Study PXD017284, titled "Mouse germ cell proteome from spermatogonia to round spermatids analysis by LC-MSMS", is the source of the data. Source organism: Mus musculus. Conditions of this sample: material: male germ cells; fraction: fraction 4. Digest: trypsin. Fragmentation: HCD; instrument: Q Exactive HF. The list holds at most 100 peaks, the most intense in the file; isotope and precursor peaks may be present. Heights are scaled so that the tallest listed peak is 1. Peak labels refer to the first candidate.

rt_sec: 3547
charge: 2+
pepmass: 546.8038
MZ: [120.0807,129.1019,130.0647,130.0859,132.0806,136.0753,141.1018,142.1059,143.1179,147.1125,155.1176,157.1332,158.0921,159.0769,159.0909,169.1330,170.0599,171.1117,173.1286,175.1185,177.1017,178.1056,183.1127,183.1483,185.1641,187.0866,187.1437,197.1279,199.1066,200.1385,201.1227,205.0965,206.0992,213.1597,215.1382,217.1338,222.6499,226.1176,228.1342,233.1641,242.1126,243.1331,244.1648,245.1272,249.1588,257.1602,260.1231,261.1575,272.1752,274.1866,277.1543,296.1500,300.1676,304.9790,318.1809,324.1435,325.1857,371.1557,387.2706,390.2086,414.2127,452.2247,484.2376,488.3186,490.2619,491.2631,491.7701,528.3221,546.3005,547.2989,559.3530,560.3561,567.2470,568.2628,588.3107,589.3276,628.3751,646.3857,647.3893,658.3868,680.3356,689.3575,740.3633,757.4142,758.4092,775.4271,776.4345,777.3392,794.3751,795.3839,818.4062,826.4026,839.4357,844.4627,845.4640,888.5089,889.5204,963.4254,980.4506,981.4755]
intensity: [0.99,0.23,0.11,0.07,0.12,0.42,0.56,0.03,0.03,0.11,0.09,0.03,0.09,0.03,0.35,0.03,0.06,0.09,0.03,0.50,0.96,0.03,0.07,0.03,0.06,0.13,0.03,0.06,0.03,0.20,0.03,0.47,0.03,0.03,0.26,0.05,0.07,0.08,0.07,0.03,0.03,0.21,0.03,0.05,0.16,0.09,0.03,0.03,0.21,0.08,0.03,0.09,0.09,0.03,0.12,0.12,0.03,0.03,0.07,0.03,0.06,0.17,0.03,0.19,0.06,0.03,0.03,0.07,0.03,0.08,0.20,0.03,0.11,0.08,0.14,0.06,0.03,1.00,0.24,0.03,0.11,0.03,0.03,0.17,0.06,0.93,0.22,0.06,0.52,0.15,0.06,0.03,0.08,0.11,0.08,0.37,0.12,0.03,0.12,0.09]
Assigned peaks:
175.1185  y1 +R
274.1866  y2 +V
387.2706  y3 +L
488.3186  y4 +T
559.3530  y5 +A
646.3857  y6 +S
775.4271  y7 +E
888.5089  y8 +L
205.0965  b2 +GF
318.1809  b3 +L
158.0921  y1-17
257.1602  y2-17
628.3751  y6-18
757.4142  y7-18
187.0866  b2-18
300.1676  b3-18
177.1017  a2
159.0769  int SA
185.1641  int LV-28
187.1437  int TL-28
197.1279  int TL-18
213.1597  int LV
215.1382  int TL
233.1641  int FL-28
242.1126  int SAT-18
243.1331  int LE
260.1231  int SAT
261.1575  int FL
120.0807  immonium F
178.1056  a2 M+1
206.0992  b2 M+1
560.3561  y5 M+1
647.3893  y6 M+1
776.4345  y7 M+1
Top hit: GFLESATLVR, probability 99%
Molecular formula: C49H81N13O15 | Monoisotopic mass: 1091.5975 Da | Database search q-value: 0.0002 | Protein: Zinc finger protein 672 (Znf672, Q99LH4) | Species: Mus musculus | Order not fixed by the main ion series: G1-F2